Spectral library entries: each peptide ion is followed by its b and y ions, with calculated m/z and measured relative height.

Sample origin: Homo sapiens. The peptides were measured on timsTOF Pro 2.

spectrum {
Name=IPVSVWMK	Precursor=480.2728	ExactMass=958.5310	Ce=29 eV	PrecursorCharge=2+
Peak|M/Z|Relative|Ion
1|846.454|62|y7
2|749.401|83|y6
3|650.333|100|y5
4|563.301|31|y4
5|464.233|85|y3
6|397.245|40|b4
7|278.153|55|y2
}

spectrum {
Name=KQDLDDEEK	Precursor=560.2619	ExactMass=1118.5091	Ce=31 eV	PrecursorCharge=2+
Peak|M/Z|Relative|Ion
1|991.421|15|y8
2|973.411|58|b8
3|863.363|57|y7
4|844.368|48|b7
5|748.336|37|y6
6|715.326|85|b6
7|635.252|18|y5
8|600.299|69|b5
9|520.225|76|y4
10|405.198|100|y3
11|372.188|55|b3
12|276.155|48|y2
}

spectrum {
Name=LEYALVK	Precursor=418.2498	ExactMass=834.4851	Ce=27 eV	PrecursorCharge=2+
Peak|M/Z|Relative|Ion
1|722.408|58|y6
2|593.366|59|y5
3|477.234|35|b4
4|430.302|88|y4
5|406.197|10|b3
6|359.265|100|y3
7|246.181|68|y2
}

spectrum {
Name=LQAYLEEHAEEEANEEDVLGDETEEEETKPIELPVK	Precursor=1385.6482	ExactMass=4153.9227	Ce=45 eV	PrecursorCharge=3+
Peak|M/Z|Relative|Ion
1|1313.601|86|b11
2|1282.725|45|y11
3|923.592|45|y8
4|821.433|73|y14++
5|795.497|49|y7
6|456.318|24|y4
7|343.234|100|y3
}

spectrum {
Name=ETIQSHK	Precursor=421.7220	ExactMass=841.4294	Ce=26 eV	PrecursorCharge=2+
Peak|M/Z|Relative|Ion
1|713.394|13|y6
2|696.331|26|b6
3|612.346|30|y5
4|499.262|100|y4
5|371.204|29|y3
6|284.172|19|y2
}

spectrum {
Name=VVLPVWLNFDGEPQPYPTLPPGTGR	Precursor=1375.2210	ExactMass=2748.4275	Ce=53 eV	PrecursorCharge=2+
Peak|M/Z|Relative|Ion
1|1380.727|19|y13
2|807.513|21|b7
3|697.399|21|y7
4|584.315|100|y6
5|232.140|21|y2
}

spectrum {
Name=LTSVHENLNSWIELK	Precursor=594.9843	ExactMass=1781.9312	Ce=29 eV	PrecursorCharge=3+
Peak|M/Z|Relative|Ion
1|1245.647|51|y10
2|1008.511|27|b9
3|894.468|17|b8
4|889.478|35|y7
5|835.431|66|y14++
6|818.920|8|b14++
7|784.907|40|y13++
8|781.384|59|b7
9|775.435|37|y6
10|762.378|31|b13++
11|741.391|31|y12++
12|697.857|28|b12++
13|691.857|100|y11++
14|688.403|37|y5
15|641.315|28|b11++
16|548.275|45|b10++
17|538.298|16|b5
18|504.759|56|b9++
19|502.324|57|y4
20|447.738|33|b8++
21|445.243|14|y7++
22|389.239|36|y3
23|388.221|22|y6++
24|260.197|33|y2
}

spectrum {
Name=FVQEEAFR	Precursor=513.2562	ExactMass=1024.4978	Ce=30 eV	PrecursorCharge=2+
Peak|M/Z|Relative|Ion
1|878.437|14|y7
2|851.393|6|b7
3|779.368|63|y6
4|704.325|20|b6
5|651.310|100|y5
6|633.288|13|b5
7|522.267|49|y4
8|504.245|14|b4
9|393.224|39|y3
10|322.187|25|y2
11|247.144|25|b2
}

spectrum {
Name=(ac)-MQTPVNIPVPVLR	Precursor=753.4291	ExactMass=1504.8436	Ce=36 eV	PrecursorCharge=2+
Peak|M/Z|Relative|Ion
1|1204.741|5|y11
2|1103.693|31|y10
3|1006.641|7|y9
4|923.466|2|b8
5|907.572|18|y8
6|826.413|10|b7
7|793.529|17|y7
8|713.329|13|b6
9|680.445|100|y6
10|599.286|9|b5
11|583.393|2|y5
12|500.217|11|b4
13|484.324|54|y4
14|403.165|37|b3
15|387.271|12|y3
16|302.117|52|b2
17|288.203|13|y2
}

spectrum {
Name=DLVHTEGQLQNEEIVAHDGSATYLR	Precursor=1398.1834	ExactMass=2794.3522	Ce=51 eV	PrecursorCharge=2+
Peak|M/Z|Relative|Ion
1|1235.601|49|b11
2|1090.528|26|y10
3|1019.490|11|y9
4|993.500|30|b9
5|882.432|47|y8
6|880.416|11|b8
7|767.405|52|y7
8|752.357|46|b7
9|710.383|12|y6
10|695.336|48|b6
11|623.351|12|y5
12|566.293|41|b5
13|552.314|100|y4
14|451.266|47|y3
}